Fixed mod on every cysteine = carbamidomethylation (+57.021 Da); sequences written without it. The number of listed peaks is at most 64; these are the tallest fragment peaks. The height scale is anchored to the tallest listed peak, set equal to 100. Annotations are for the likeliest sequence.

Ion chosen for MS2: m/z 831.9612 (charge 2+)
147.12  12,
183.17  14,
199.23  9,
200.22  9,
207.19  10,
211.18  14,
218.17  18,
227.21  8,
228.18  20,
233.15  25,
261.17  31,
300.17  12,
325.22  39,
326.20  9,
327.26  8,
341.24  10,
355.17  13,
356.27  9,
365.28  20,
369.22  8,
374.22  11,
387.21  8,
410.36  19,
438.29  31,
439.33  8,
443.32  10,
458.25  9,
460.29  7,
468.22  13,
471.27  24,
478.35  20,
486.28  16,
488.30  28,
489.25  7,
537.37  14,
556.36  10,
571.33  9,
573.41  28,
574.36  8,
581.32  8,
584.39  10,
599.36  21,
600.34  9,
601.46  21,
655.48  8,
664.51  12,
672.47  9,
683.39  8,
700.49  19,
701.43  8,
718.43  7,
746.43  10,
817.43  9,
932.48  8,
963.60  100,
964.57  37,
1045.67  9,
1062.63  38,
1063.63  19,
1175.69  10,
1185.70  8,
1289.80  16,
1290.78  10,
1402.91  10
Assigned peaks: 147.12 y1; 218.17 y2; 365.28 y3; 478.35 y4; 664.51 y6; 963.60 y9; 1062.63 y10; 1175.69 y11; 1289.80 y12; 1402.91 y13; 261.17 b2; 374.22 b3; 488.30 b4; 601.46 b5; 700.49 b6; 1185.70 b11; 200.22 y2-H2O; 471.27 b4-NH3; 584.39 b5-NH3; 683.39 b6-NH3; 233.15 a2; 573.41 a5; 672.47 a6; 489.25 b4 isotope; 701.43 b6 isotope; 964.57 y9 isotope; 1063.63 y10 isotope; 1290.78 y12 isotope
Peptide call: YPLNIVPSDSVLFAK
ID confidence: 99%
Matched intensity: 57%; Bond coverage: 10 of 14; Protein: Uncharacterized protein (Tb10.6k15.2510, Q38AG1); Residues: 37-51; Species: Trypanosoma brucei; Neutral mass: 1661.908 Da; Order taken from the database: Y1-P2, P7-D9, S10-V11

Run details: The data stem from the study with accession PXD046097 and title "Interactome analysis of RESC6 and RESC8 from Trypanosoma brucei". The sample was obtained from Trypanosoma brucei. Sample conditions: strain: procyclic form 29-13; material: mitochondrial extract; extract: streptavidin pulldown of biotinylated proteins; genotype: RESC6-TurboID, RESC14 RNAi. The protein sample was treated with trypsin for digestion. Acquired on Orbitrap Fusion Lumos with HCD. Fragment masses are of low resolution, good to about 0.5 m/z.